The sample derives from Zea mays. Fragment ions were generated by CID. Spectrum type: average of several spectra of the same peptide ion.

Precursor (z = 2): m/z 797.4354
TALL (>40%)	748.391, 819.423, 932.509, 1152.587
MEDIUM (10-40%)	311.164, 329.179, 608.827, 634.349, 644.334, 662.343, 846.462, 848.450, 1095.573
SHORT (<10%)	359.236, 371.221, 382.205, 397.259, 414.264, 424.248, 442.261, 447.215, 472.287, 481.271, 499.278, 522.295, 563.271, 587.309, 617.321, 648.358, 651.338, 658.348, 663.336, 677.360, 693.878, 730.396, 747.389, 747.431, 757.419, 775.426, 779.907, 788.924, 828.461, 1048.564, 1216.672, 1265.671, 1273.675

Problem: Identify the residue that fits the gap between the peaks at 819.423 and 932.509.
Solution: Difference 113.086, in line with leucine or isoleucine (L/I) (residue mass 113.084).

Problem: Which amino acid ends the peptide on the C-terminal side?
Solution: Arginine, i.e. R.

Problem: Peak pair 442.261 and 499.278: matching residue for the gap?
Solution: The residue mass of glycine (G) is 57.021, which matches the gap of 57.017.

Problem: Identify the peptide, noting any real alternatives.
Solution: VAGTLGYLAPEYAIR (99%)

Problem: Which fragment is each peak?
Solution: {"748.391": "y(6)", "819.423": "y(7)", "932.509": "y(8)", "1152.587": "y(10)", "1095.573": "y(9)", "644.334": "b(7)-H2O", "662.343": "b(7)", "634.349": "a(7)", "329.179": "b(4)", "311.164": "b(4)-H2O", "846.462": "b(9)", "424.248": "b(5)-H2O", "1265.671": "y(11)", "757.419": "b(8)-H2O", "414.264": "a(5)", "442.261": "b(5)", "775.426": "b(8)", "481.271": "b(6)-H2O", "663.336": "b(7) M+1", "499.278": "b(6)", "651.338": "y(5)", "522.295": "y(4)", "747.431": "a(8)", "359.236": "y(3)"}